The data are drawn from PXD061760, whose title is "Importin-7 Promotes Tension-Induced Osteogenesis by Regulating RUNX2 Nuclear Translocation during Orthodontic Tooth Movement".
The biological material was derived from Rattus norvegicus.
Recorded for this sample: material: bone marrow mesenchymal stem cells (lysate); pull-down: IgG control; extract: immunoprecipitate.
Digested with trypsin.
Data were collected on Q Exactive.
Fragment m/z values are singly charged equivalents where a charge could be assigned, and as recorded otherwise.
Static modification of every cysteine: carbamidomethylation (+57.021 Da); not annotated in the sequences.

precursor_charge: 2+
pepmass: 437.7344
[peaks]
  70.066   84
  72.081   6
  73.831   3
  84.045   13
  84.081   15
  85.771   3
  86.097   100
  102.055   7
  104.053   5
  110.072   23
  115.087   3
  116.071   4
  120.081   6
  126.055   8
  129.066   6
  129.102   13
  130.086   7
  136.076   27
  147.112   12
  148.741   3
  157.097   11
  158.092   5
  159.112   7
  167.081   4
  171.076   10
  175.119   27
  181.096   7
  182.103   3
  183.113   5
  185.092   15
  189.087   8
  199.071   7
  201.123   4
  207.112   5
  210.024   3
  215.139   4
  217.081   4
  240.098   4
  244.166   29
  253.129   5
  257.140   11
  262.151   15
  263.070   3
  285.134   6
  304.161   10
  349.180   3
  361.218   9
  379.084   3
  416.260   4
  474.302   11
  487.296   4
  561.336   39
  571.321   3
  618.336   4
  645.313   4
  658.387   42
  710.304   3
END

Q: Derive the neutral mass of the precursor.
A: 873.454 Da. Working: subtract the proton mass 1.00728 from the m/z, then multiply by 2.

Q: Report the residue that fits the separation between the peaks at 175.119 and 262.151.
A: The two peaks differ by 87.032; this matches serine (S), residue mass 87.032.

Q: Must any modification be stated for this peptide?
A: No reportable modification.

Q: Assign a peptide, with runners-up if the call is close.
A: ESPSLVSR
Estimated confidence: 99%
Alternatives: nothing close

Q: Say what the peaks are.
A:
mz,ion
175.119,y1
262.151,y2
361.218,y3
474.302,y4
561.336,y5
658.387,y6
217.081,b2
158.092,y1-NH3
199.071,b2-H2O
102.055,a1
189.087,a2
157.097,int. SP-CO
167.081,int. SP-H2O
183.113,int. SL-H2O
185.092,int. SP
201.123,int. SL
70.066,Imm-P
72.081,Imm-V
84.045,Imm-E-H2O
86.097,Imm-L/I